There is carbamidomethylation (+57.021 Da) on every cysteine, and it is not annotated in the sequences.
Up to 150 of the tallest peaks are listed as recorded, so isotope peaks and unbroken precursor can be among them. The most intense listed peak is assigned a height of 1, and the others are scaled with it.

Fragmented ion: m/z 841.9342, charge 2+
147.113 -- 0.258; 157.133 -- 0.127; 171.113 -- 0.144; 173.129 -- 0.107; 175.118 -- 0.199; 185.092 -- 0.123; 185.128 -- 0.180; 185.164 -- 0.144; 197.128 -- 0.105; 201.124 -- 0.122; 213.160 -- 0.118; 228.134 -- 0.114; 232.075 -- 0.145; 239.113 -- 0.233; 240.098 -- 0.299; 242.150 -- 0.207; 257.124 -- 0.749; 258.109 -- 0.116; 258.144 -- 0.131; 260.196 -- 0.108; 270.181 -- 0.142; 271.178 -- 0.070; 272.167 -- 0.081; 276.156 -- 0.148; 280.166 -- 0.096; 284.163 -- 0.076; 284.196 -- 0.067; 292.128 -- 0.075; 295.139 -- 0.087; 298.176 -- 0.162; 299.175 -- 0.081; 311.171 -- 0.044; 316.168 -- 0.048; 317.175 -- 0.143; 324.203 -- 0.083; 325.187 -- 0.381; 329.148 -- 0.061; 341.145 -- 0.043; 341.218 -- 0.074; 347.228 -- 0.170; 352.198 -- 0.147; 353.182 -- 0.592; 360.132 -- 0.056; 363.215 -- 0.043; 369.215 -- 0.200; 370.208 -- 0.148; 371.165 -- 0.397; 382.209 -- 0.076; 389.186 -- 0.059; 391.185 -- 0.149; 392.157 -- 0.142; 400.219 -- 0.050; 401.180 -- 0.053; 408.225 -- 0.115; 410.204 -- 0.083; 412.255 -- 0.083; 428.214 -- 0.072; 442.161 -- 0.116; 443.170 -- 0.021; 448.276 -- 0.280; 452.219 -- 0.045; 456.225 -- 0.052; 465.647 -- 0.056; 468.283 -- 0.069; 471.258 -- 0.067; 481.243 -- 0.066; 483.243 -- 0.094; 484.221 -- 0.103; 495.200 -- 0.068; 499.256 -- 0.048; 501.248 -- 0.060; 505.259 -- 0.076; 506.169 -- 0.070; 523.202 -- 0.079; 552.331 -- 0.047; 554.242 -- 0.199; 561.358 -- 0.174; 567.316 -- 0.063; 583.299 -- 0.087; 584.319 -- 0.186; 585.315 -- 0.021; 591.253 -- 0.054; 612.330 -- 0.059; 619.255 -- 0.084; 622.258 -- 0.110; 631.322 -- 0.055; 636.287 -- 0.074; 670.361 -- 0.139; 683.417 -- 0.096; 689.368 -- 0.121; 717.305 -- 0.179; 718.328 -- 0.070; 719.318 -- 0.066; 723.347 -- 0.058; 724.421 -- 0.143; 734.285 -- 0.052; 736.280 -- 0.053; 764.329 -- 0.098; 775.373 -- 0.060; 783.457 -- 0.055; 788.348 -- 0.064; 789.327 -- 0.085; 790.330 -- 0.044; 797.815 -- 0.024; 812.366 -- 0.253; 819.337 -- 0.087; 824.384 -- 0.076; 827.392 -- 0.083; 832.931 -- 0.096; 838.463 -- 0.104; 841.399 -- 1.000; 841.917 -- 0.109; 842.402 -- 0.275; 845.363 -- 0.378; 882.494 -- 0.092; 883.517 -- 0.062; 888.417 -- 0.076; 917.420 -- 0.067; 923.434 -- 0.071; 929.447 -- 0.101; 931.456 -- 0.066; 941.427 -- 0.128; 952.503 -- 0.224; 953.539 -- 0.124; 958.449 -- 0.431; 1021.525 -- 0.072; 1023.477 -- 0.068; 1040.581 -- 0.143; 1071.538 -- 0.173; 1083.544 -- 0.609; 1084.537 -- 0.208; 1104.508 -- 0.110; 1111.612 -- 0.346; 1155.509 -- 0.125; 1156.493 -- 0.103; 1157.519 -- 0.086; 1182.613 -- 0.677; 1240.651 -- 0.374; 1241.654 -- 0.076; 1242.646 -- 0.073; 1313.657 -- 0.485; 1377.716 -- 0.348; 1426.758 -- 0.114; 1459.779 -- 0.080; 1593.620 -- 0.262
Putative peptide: QGALMVMNNYLTSIK (high)
Formula: C73H123N19O22S2
Theoretical neutral mass: 1681.8531 Da
Precursor mass error: +0.4 ppm
Backbone bonds with an ion: 12 of 14
Source protein: Amine oxidase domain-containing protein (g.28406, A0A1B6GBZ3)
Ions assigned: 147.113 -> y1, 239.113 -> b3-H2O, 240.098 -> b3-NH3, 242.150 -> int. GAL, 257.124 -> b3, 260.196 -> y2, 316.168 -> int. ALM, 347.228 -> y3, 352.198 -> b4-H2O, 353.182 -> b4-NH3, 360.132 -> int. MNN, 370.208 -> b4, 392.157 -> int. NNY, 448.276 -> y4, 483.243 -> b5-H2O, 484.221 -> b5-NH3, 501.248 -> b5, 561.358 -> y5, 724.421 -> y6, 827.392 -> b8-H2O, 832.931 -> p-H2O^2, 838.463 -> y7, 941.427 -> b9-H2O, 952.503 -> y8, 1083.544 -> y9, 1104.508 -> b10-H2O, 1182.613 -> y10, 1313.657 -> y11, 1426.758 -> y12

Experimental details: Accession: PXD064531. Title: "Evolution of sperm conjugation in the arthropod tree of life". Enzyme: trypsin. Instrument: Orbitrap Fusion Lumos.